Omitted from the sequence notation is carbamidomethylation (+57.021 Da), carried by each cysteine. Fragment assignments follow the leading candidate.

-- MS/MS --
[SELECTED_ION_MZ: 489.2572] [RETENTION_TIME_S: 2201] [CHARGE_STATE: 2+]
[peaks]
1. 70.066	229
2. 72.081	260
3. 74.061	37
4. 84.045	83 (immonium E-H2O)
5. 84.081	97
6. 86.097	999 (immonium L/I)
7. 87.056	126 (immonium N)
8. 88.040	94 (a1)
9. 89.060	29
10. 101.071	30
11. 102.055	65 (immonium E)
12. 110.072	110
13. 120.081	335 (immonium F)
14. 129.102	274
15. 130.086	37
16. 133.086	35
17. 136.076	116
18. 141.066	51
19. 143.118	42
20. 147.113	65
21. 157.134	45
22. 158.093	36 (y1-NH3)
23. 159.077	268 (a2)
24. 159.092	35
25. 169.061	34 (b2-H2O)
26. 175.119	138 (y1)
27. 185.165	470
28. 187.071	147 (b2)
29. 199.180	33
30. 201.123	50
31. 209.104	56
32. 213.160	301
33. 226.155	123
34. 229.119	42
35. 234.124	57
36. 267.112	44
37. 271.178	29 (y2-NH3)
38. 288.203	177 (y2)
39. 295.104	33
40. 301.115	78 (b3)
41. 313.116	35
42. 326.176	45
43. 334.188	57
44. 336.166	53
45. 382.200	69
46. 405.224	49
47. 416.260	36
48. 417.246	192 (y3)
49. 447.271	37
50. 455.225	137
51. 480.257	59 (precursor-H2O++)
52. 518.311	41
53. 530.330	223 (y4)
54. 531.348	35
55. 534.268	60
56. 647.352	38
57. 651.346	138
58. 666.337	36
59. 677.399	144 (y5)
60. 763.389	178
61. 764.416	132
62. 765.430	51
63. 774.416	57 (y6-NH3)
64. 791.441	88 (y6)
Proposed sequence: DANFIEIR 99%
Modified residues: none
Formula: C43H68N12O14
Calculated monoisotopic mass: 976.4978 Da
Explained intensity: 46%
Bond coverage: 6 of 7
Source protein: SAG-related sequence SRS57 (TGGT1_308020, A0A125YU72)
Measured neutral mass: 976.500 Da
Order not shown by the fragments: D1-A2

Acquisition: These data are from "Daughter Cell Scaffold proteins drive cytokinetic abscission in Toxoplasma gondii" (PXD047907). The sample was taken from Toxoplasma gondii GT1. Peptides were generated by digestion with trypsin. Instrument for these spectra: Q Exactive.